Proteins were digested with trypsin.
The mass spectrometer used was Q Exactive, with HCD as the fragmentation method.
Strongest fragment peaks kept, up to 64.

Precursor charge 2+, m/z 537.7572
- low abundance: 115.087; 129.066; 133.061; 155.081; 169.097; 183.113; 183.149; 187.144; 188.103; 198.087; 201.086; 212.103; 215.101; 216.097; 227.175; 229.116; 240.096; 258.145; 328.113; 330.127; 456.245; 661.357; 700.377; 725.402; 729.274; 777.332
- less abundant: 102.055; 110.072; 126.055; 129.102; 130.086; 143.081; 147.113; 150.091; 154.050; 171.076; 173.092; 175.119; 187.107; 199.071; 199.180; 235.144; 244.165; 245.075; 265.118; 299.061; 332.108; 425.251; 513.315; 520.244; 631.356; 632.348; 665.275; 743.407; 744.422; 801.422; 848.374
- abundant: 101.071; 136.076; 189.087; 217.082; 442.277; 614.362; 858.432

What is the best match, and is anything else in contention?
* SEDETAPGLR, probability 99%

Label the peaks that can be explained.
  175.119 y1+
  442.277 y4+
  513.315 y5+
  614.362 y6+
  743.407 y7+
  858.432 y8+
  217.082 b2+
  332.108 b3+
  425.251 y4-NH3+
  199.071 b2-H2O+
  189.087 a2+
  102.055 E immonium